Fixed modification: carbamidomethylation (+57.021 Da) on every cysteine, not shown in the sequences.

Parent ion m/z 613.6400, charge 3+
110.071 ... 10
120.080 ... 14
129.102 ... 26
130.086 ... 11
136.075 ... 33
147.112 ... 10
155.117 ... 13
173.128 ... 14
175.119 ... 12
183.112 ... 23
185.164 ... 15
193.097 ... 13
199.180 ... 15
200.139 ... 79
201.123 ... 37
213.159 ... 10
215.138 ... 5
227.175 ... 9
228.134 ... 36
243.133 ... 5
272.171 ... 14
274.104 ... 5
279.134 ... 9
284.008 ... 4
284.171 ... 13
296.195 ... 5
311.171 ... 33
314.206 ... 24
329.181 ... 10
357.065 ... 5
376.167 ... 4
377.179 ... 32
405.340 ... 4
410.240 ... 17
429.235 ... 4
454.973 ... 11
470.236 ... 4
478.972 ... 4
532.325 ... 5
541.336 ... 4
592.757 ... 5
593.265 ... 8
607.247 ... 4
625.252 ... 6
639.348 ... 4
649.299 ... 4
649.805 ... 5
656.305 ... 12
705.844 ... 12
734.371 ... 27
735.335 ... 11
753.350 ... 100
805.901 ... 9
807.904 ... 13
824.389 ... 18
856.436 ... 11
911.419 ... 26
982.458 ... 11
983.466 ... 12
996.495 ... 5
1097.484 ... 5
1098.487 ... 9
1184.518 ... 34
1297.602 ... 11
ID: NLTVILSDASAPGEGEHK selected as M+1 - 0.90
Modified residues: none; Molecular formula: C78H128N22O29; Calculated mass: 1836.9218 Da; Source protein: 5'-3' exoribonuclease 2 (XRN2, Q9H0D6); Protein positions: 190-207; Observed mass: 1837.898 Da (M+1 peak)
Explained peaks:
147.112 y1
284.171 y2
470.236 y4
656.305 y6
753.350 y7
377.179 y7²⁺
824.389 y8
911.419 y9
982.458 y10
1097.484 y11
1184.518 y12
592.757 y12²⁺
1297.602 y13
649.299 y13²⁺
705.844 y14²⁺
805.901 y16²⁺
228.134 b2
329.181 b3
541.336 b5
129.102 y1-H2O
130.086 y1-NH3
735.335 y7-H2O
311.171 b3-H2O
410.240 b4-H2O
200.139 a2
173.128 internal TV-CO
183.112 internal TV-H2O
185.164 internal VI-CO
199.180 internal IL-CO
201.123 internal TV
213.159 internal VI
215.138 internal LT
227.175 internal IL
274.104 internal SDA
296.195 internal LTV-H2O
314.206 internal LTV
429.235 internal ILSD
607.247 internal PGEGEH
110.071 immonium H
649.805 y13²⁺+i
983.466 y10+i
1098.487 y11+i

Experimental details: The sample derives from Homo sapiens. The protease here was trypsin. Frag. method: HCD.